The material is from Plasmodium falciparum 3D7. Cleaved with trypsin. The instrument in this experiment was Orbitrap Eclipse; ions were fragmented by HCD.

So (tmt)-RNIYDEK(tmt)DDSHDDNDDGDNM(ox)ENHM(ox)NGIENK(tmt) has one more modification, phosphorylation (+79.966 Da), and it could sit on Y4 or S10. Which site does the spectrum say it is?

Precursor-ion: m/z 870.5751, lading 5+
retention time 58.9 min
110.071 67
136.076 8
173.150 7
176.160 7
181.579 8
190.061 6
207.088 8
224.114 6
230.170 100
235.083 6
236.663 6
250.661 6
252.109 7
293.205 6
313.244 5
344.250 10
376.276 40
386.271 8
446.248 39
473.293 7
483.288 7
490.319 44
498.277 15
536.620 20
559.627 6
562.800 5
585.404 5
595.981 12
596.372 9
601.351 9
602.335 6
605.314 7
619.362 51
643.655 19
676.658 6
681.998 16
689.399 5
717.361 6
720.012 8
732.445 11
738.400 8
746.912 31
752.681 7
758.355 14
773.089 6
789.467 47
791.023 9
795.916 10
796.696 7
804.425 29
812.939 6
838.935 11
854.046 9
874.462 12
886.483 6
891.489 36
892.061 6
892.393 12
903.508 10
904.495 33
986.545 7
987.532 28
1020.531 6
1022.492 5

b5^2+ at 446.248, b8^2+ at 746.912 and b5 at 891.489 will fit S10 but will not fit Y4. S10 is the modified position, so the peptide reads (tmt)-RNIYDEK(tmt)DDS(ph)HDDNDDGDNM(ox)ENHM(ox)NGIENK(tmt).

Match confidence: very high
Peaks accounted for: 110.071 is imm(H), 136.076 is imm(Y), 224.114 is int. NH-CO, 230.170 is tag ion, 250.661 is b2^2+, 252.109 is int. NH, 376.276 is y1, 386.271 is b1, 446.248 is b5^2+, 473.293 is y2-NH3, 483.288 is b2-NH3, 490.319 is y2, 498.277 is b8^3+, 536.620 is b9^3+, 585.404 is a3, 596.372 is b3-NH3, 601.351 is y3-H2O, 602.335 is y3-NH3, 619.362 is y3, 689.399 is b7^2+, 717.361 is int. DEK(tmt)D, 732.445 is y4, 738.400 is b8-NH3^2+, 746.912 is b8^2+, 789.467 is y5, 795.916 is b9-NH3^2+, 804.425 is b9^2+, 838.935 is b10-H3PO4^2+, 874.462 is b5-NH3, 886.483 is y6-NH3, 891.489 is b5, 903.508 is y6, 986.545 is y7-CH4SO, 1020.531 is b6, 1022.492 is b13-H3PO4^2+